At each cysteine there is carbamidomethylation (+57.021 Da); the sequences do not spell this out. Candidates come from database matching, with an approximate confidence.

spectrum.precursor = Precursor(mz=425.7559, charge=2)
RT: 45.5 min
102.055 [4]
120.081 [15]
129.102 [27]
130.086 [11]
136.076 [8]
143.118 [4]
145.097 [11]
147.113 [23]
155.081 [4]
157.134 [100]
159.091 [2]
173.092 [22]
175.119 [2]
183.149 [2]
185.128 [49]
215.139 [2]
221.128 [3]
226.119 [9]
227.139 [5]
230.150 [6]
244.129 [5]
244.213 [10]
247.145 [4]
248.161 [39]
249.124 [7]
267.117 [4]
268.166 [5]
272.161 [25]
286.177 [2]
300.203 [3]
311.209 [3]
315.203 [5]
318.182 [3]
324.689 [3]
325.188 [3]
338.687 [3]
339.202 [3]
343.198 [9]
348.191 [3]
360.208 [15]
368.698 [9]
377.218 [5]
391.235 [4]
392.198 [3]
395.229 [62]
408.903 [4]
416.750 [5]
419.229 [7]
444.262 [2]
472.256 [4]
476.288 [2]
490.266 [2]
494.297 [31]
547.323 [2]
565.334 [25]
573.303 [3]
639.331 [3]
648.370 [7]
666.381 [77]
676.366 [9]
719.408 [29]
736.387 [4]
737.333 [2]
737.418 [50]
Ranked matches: {"LATAVFTK": "high, 99%"}
Elemental formula: C40H67N9O11
Monoisotopic mass: 849.4960 Da
Precursor error: +1.5 ppm
Matched intensity: 86%
Cleavages seen: 7 of 7
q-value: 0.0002
From protein: Grainin 1 (EHI_167300, C4MAF9)
Measured neutral mass: 849.497 Da
Identified fragments:
102.055 [4] = none
120.081 [15] = imm F
129.102 [27] = y1-H2O
130.086 [11] = y1-NH3
136.076 [8] = none
143.118 [4] = none
145.097 [11] = AT-CO internal
147.113 [23] = y1
155.081 [4] = AT-H2O internal
157.134 [100] = a2
159.091 [2] = none
173.092 [22] = AT internal
175.119 [2] = none
183.149 [2] = none
185.128 [49] = b2
215.139 [2] = none
221.128 [3] = FT-CO internal
226.119 [9] = ATA-H2O internal
227.139 [5] = none
230.150 [6] = y2-H2O
244.129 [5] = ATA internal
244.213 [10] = none
247.145 [4] = VF internal
248.161 [39] = y2
249.124 [7] = FT internal
267.117 [4] = none
268.166 [5] = b3-H2O
272.161 [25] = TAV internal
286.177 [2] = b3
300.203 [3] = none
311.209 [3] = none
315.203 [5] = none
318.182 [3] = AVF internal
324.689 [3] = y6-H2O²⁺
325.188 [3] = none
338.687 [3] = none
339.202 [3] = b4-H2O
343.198 [9] = ATAV internal
348.191 [3] = VFT internal
360.208 [15] = y7-H2O²⁺
368.698 [9] = none
377.218 [5] = y3-H2O
391.235 [4] = none
392.198 [3] = none
395.229 [62] = y3
408.903 [4] = none
416.750 [5] = prec-H2O²⁺
419.229 [7] = TAVF internal
444.262 [2] = none
472.256 [4] = none
476.288 [2] = y4-H2O
490.266 [2] = none
494.297 [31] = y4
547.323 [2] = y5-H2O
565.334 [25] = y5
573.303 [3] = none
639.331 [3] = none
648.370 [7] = y6-H2O
666.381 [77] = y6
676.366 [9] = none
719.408 [29] = y7-H2O
736.387 [4] = none
737.333 [2] = none
737.418 [50] = y7

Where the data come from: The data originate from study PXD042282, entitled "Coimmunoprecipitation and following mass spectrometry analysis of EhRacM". The specimen is from Entamoeba histolytica HM-1:IMSS. The sample: strain: HM-1:IMSS; material: trophozoites; genotype: empty vector (pEhEx-HA mock); treatment: DSP crosslinking; medium: BIS medium; extract: anti-HA co-immunoprecipitation eluate. The sample was digested using trypsin. Acquisition instrument: Orbitrap Fusion Lumos.